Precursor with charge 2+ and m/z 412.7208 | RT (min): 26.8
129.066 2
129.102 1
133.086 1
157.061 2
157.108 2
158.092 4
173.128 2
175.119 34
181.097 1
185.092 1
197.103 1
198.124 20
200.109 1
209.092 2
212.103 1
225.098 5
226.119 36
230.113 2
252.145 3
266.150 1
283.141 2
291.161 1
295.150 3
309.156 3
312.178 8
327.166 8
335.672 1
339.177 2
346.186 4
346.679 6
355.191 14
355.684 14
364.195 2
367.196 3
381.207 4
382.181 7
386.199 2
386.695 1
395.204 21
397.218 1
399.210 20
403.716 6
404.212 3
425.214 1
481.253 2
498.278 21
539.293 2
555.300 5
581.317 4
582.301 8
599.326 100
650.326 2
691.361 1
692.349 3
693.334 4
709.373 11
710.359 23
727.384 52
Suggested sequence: PQTVSHR (prob. 0.99)
Mods: none; Precursor error: -3.6 ppm; Intensity explained: 84%; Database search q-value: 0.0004; Taxon: Homo sapiens; Termini: one end was not made by the enzyme
Annotated peaks: 157.108: y1-18, 158.092: y1-17, 175.119: y1, 197.103: internal SH-28, 198.124: a2, 209.092: b2-17, 212.103: internal QT-18, 225.098: internal SH, 226.119: b2, 230.113: internal QT, 291.161: y5-18(2+), 295.150: y2-17, 309.156: b3-18, 312.178: y2, 327.166: b3, 355.191: y6-18(2+), 355.684: y6-17(2+), 364.195: y6(2+), 382.181: y3-17, 399.210: y3, 403.716: p-18(2+), 404.212: p-17(2+), 425.214: internal TVSH, 481.253: y4-17, 498.278: y4, 581.317: y5-18, 582.301: y5-17, 599.326: y5, 650.326: b6, 709.373: y6-18, 710.359: y6-17, 727.384: y6

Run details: The sample is from Homo sapiens. The sample: material: lens fiber cells; extract: urea-insoluble fraction; lens region: outer nucleus. The protein sample was treated with trypsin for digestion. Instrument: Q Exactive, HCD.